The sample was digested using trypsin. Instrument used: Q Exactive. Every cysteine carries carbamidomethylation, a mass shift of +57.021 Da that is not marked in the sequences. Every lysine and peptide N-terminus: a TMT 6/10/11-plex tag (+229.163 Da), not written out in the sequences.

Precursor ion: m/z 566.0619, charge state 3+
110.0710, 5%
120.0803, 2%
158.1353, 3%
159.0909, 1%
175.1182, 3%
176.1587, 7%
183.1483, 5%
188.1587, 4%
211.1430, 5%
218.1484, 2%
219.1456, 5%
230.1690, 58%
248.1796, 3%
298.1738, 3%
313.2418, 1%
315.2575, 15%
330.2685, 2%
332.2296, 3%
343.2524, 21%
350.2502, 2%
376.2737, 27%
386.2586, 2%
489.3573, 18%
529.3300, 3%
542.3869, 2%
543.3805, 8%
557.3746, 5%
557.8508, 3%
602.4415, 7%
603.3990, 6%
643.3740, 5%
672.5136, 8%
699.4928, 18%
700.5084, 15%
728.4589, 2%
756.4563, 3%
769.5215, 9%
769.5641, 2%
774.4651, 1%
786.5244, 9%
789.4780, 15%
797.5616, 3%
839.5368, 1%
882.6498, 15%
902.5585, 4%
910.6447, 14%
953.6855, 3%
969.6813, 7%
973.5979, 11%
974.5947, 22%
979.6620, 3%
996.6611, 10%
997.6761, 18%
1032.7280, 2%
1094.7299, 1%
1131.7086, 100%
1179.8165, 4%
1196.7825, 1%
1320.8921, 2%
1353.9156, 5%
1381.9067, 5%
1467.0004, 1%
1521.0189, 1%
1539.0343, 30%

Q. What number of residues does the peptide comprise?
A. It contains 9 residues.

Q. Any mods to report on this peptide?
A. No, there is none to report.

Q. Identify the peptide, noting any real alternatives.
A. IKPISPLIK
Assignment confidence: firm, 99%

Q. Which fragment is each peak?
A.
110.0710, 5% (n/a)
120.0803, 2% (n/a)
158.1353, 3% (n/a)
159.0909, 1% (n/a)
175.1182, 3% (n/a)
176.1587, 7% (n/a)
183.1483, 5% (n/a)
188.1587, 4% (n/a)
211.1430, 5% (n/a)
218.1484, 2% (n/a)
219.1456, 5% (n/a)
230.1690, 58% (tag ion)
248.1796, 3% (n/a)
298.1738, 3% (internal-PIS)
313.2418, 1% (n/a)
315.2575, 15% (a1)
330.2685, 2% (n/a)
332.2296, 3% (n/a)
343.2524, 21% (b1)
350.2502, 2% (y4++)
376.2737, 27% (y1)
386.2586, 2% (n/a)
489.3573, 18% (y2)
529.3300, 3% (n/a)
542.3869, 2% (n/a)
543.3805, 8% (n/a)
557.3746, 5% (n/a)
557.8508, 3% (n/a)
602.4415, 7% (y3)
603.3990, 6% (n/a)
643.3740, 5% (n/a)
672.5136, 8% (a2)
699.4928, 18% (y4)
700.5084, 15% (b2)
728.4589, 2% (n/a)
756.4563, 3% (n/a)
769.5215, 9% (n/a)
769.5641, 2% (a3)
774.4651, 1% (n/a)
786.5244, 9% (y5)
789.4780, 15% (n/a)
797.5616, 3% (b3)
839.5368, 1% (n/a)
882.6498, 15% (a4)
902.5585, 4% (n/a)
910.6447, 14% (b4)
953.6855, 3% (n/a)
969.6813, 7% (a5)
973.5979, 11% (n/a)
974.5947, 22% (n/a)
979.6620, 3% (b5-H2O)
996.6611, 10% (y7)
997.6761, 18% (b5)
1032.7280, 2% (n/a)
1094.7299, 1% (b6)
1131.7086, 100% (n/a)
1179.8165, 4% (n/a)
1196.7825, 1% (n/a)
1320.8921, 2% (b8)
1353.9156, 5% (y8)
1381.9067, 5% (n/a)
1467.0004, 1% (n/a)
1521.0189, 1% (n/a)
1539.0343, 30% (n/a)

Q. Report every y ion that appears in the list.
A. y1, y2, y3, y4, y5, y7 and y8.

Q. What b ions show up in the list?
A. b1, b2, b3, b4, b5, b6 and b8.

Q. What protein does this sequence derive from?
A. Uncharacterized protein (NEMVEDRAFT_v1g241438, A7RXV9), residues 18 to 26.

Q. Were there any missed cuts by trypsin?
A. None.